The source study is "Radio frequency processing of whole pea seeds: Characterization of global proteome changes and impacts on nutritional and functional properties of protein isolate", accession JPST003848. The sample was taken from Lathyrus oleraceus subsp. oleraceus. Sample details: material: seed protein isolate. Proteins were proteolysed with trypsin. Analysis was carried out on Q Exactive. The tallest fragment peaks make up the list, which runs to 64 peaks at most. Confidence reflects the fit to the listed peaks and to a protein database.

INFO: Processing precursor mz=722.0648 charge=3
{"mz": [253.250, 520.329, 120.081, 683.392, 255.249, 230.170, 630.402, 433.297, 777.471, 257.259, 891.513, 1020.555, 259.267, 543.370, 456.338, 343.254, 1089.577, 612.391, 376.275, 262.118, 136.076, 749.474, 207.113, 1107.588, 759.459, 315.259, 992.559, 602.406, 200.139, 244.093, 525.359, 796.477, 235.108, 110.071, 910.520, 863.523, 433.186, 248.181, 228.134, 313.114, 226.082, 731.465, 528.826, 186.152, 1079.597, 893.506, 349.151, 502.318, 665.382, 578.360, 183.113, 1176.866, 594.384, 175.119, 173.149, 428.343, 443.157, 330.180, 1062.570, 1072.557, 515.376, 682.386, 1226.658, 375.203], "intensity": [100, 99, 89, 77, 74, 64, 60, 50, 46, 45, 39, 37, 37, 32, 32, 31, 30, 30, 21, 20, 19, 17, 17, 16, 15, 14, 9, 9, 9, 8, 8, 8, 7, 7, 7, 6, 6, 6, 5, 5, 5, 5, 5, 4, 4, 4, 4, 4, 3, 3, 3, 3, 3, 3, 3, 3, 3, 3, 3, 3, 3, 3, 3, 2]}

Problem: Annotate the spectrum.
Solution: 120.08 immonium F, 136.08 immonium Y, 200.14 internal NL-CO, 207.11 internal SF-CO, 226.08 internal NE-H2O, 228.13 internal NL, 230.17 intact tag, 235.11 internal SF, 244.09 internal NE, 262.12 internal FN, 315.26 a1, 343.25 b1, 349.15 internal SFN, 375.20 internal FNL, 376.28 y1, 428.34 a2, 433.30 y2, 456.34 b2, 502.32 y3-H2O, 515.38 a3, 520.33 y3, 525.36 b3-H2O, 543.37 b3, 602.41 a4, 612.39 b4-H2O, 630.40 b4, 665.38 y4-H2O, 683.39 y4, 749.47 a5, 759.46 b5-H2O, 777.47 b5, 796.48 y5, 863.52 a6, 891.51 b6, 910.52 y6, 992.56 a7, 1020.56 b7, 1079.60 a8, 1089.58 b8-H2O, 1107.59 b8

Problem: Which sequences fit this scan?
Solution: (tmt)-LLSSFNESFNLYSGK(tmt) [high, 99%]

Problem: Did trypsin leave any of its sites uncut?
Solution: No site was missed.

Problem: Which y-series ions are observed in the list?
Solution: y1, y2, y3, y4, y5 and y6.

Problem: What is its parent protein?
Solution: phenylalanine ammonia-lyase (KIW84_062289, A0A9D4W4V8, Pisum sativum), residues 292 to 306.

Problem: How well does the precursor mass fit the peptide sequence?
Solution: By calculation the m/z is 722.0612, which means an error of +5.0 ppm.